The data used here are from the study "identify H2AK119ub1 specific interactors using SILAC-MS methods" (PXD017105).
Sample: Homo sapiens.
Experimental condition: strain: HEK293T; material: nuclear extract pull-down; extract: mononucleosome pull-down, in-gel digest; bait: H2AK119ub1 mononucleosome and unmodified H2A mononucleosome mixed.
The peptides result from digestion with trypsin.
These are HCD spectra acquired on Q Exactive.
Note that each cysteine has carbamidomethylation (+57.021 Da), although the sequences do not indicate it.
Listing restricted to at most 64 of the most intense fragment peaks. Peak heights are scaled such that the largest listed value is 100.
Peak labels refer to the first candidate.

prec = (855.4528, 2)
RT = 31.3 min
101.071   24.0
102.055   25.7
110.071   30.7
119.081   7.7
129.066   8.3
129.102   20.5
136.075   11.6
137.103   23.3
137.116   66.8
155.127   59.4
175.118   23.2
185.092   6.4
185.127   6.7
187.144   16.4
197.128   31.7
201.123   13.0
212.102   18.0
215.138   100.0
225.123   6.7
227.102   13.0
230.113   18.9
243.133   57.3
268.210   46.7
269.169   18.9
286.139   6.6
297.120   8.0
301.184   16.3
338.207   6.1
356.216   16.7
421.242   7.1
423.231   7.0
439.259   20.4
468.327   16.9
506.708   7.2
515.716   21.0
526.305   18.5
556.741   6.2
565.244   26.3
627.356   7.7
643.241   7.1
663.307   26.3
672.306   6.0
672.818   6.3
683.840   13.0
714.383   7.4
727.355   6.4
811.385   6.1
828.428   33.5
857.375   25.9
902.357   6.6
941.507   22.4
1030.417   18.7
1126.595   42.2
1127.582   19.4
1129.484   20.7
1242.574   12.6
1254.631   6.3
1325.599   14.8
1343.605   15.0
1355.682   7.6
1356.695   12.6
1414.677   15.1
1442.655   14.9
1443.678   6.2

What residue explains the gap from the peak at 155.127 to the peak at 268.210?
The gap is 113.083, which matches leucine or isoleucine (L/I), residue mass 113.084.

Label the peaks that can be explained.
155.127: y1 +K[Label:13C(6)15N(2)], 268.210: y2 +L, 468.327: y4 +TV, 902.357: b8, 1030.417: b9 +Q, 515.716: b9++, 1129.484: b10 +V, 565.244: b10++, 1242.574: b11 +L, 1343.605: b12 +T, 672.306: b12++, 1442.655: b13 +V, 137.116: y1-H2O, 506.708: b9-H2O++, 556.741: b10-NH3++, 1325.599: b12-H2O, 663.307: b12-H2O++, 101.071: Q immonium, 102.055: E immonium

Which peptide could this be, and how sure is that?
SR[Label:13C(6)15N(4)]SQGCSEQVLTVLK[Label:13C(6)15N(2)], confident, 99%

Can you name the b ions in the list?
b8, b9, b10, b11, b12 and b13.

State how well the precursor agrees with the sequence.
Theory gives m/z 855.4521; the error is then +0.8 ppm.

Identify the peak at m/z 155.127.
The peak at m/z 155.127 is assigned to y1, which represents the last residue (K), charge 1+.